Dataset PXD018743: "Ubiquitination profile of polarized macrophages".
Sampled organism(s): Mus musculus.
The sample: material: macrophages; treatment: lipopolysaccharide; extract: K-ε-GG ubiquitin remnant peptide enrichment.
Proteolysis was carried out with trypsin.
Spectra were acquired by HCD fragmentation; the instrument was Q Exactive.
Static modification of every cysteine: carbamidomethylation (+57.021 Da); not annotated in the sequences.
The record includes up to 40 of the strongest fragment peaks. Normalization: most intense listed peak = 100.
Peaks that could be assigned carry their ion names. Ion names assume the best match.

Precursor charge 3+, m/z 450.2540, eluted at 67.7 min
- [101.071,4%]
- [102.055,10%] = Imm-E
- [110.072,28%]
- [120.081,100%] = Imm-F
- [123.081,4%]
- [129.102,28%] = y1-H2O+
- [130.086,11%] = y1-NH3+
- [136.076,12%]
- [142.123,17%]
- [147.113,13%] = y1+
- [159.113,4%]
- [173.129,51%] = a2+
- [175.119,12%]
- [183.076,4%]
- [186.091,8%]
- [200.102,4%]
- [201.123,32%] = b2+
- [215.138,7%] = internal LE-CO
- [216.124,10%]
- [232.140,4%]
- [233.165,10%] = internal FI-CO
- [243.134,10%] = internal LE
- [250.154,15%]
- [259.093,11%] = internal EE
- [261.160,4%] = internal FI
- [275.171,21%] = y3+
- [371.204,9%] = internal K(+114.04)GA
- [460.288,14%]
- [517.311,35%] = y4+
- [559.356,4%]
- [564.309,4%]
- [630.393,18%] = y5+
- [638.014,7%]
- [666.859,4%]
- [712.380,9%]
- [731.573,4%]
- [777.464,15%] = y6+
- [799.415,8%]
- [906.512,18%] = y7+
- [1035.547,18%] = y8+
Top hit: LSLEEFIK(+114.04)GAK
Estimated probability: 0.99
Chemical formula: C61H101N15O19 | Mass error: +0.3 ppm | Matched intensity: 70% | Bonds covered: 8 of 10 | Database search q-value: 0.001 | Source protein: Hippocalcin-like protein 1 (Hpcal1, P62748) | Taxon: Mus musculus | Observed mass: 1347.740 Da